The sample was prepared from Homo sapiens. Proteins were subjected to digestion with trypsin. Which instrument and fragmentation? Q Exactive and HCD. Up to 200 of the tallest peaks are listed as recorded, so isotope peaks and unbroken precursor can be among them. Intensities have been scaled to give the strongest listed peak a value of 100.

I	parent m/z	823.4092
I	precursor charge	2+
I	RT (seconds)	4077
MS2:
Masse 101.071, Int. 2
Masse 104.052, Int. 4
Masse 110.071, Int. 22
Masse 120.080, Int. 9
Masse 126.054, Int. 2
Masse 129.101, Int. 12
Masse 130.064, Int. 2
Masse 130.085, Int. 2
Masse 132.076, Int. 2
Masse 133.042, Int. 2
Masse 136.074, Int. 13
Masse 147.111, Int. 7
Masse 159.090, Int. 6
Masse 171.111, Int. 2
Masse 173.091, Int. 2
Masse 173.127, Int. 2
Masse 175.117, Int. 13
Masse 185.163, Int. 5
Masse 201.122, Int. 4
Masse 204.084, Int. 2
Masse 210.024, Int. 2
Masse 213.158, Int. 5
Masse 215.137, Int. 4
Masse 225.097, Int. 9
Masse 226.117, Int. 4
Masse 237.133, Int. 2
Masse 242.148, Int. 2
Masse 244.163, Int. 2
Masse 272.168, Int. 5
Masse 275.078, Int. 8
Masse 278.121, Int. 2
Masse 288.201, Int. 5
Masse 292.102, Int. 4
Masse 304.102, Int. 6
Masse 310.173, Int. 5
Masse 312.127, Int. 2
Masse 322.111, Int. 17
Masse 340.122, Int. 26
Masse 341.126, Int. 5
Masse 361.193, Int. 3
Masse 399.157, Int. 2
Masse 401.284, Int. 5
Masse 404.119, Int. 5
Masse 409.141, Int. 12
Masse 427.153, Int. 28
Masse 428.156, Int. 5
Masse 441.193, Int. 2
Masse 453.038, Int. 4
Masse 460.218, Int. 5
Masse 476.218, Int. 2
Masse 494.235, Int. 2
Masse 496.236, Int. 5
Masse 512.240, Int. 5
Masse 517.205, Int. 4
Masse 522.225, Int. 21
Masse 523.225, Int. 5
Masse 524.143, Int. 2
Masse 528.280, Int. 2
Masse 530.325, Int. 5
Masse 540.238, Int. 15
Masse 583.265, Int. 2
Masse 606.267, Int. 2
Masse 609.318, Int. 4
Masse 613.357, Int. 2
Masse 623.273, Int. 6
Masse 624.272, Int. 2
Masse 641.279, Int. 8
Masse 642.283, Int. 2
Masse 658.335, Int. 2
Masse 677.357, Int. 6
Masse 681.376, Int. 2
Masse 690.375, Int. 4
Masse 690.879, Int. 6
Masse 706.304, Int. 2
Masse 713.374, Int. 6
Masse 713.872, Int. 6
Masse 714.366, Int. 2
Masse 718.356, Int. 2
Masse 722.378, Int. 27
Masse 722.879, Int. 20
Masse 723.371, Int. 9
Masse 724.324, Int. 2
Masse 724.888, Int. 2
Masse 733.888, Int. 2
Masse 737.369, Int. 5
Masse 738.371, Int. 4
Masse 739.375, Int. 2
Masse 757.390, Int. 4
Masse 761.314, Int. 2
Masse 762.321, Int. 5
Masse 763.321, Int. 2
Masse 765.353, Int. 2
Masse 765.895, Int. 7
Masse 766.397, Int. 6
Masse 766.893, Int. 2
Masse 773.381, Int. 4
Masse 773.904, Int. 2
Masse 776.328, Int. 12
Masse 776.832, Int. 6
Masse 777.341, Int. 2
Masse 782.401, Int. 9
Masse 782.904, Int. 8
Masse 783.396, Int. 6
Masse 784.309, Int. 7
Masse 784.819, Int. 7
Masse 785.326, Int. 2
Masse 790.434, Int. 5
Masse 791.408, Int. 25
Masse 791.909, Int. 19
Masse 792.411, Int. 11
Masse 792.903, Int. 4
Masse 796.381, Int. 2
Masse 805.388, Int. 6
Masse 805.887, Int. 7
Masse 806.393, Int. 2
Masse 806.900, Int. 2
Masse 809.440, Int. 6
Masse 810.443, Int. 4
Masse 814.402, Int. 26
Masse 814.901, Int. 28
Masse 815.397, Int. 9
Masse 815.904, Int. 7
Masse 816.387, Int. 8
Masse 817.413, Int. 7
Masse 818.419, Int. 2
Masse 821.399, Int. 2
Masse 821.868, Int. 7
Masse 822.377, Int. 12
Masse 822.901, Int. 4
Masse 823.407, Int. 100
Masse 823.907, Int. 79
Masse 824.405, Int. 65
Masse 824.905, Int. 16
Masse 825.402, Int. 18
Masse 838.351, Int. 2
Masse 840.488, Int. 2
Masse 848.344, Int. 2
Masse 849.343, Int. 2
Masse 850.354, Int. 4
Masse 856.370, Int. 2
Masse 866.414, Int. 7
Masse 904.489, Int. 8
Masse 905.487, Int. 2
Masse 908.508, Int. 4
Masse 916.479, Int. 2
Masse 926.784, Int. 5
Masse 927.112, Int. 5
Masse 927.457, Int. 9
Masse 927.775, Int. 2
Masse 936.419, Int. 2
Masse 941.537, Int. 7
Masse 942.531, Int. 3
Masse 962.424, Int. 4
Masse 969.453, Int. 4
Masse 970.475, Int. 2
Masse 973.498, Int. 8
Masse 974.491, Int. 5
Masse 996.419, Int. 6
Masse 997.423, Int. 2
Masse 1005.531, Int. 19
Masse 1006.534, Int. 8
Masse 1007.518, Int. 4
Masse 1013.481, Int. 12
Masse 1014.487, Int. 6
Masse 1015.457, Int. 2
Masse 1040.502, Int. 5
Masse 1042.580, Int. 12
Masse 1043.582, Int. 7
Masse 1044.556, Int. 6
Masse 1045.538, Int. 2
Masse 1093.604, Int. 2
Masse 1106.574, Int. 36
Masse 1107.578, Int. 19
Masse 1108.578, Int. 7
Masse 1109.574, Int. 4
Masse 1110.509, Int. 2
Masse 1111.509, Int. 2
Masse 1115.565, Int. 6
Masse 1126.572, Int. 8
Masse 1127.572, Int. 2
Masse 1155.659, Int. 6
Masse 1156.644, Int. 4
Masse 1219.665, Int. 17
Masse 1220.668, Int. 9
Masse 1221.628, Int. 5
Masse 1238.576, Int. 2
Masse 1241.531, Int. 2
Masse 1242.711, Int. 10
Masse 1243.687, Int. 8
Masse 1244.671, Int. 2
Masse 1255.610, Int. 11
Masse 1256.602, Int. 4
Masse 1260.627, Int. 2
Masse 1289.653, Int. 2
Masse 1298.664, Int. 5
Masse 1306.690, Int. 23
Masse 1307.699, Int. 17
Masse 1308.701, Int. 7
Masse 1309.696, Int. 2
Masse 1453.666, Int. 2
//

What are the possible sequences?
DSHSLTTNIM[Oxidation]EILR
Probability: 0.99

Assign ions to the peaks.
- 175.12: y1
- 288.20: y2
- 401.28: y3
- 530.33: y4
- 677.36: y5
- 790.43: y6
- 904.49: y7
- 1005.53: y8
- 1106.57: y9
- 1219.67: y10
- 1306.69: y11
- 722.38: y12^2
- 765.90: y13^2
- 340.12: b3
- 427.15: b4
- 540.24: b5
- 641.28: b6
- 856.37: b8
- 969.45: b9
- 623.27: b11^2
- 840.49: y7-64
- 941.54: y8-64
- 1042.58: y9-64
- 1155.66: y10-64
- 1289.65: y11-17
- 690.38: y12-64^2
- 713.37: y12-18^2
- 757.39: y13-17^2
- 322.11: b3-18
- 409.14: b4-18
- 522.23: b5-18
- 724.32: b7-18
- 838.35: b8-18
- 312.13: a3
- 399.16: a4
- 512.24: a5
- 791.41: p-64^2
- 814.40: p-18^2
- 823.41: p^2
- 173.13: int(SL-28)
- 201.12: int(SL)
- 215.14: int(LT)
- 225.10: int(SH)
- 104.05: imm. M
- 110.07: imm. H
- 341.13: b3 isotope
- 428.16: b4 isotope
- 523.23: b5-18 isotope
- 642.28: b6 isotope
- 690.88: y12-64^2 isotope
- 713.87: y12-18^2 isotope
- 722.88: y12^2 isotope
- 766.40: y13^2 isotope
- 766.89: y13^2 2nd isotope
- 791.91: p-64^2 isotope
- 792.41: p-64^2 2nd isotope
- 814.90: p-18^2 isotope
- 815.40: p-18^2 2nd isotope
- 815.90: p-18^2 3rd isotope
- 823.91: p^2 isotope
- 824.41: p^2 2nd isotope
- 824.91: p^2 3rd isotope
- 905.49: y7 isotope
- 1006.53: y8 isotope
- 1043.58: y9-64 isotope
- 1107.58: y9 isotope
- 1108.58: y9 2nd isotope
- 1109.57: y9 3rd isotope
- 1220.67: y10 isotope
- 1307.70: y11 isotope
- 1308.70: y11 2nd isotope
- 1309.70: y11 3rd isotope

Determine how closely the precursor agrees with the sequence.
We calculate m/z 823.4143, so the error is -6.2 ppm.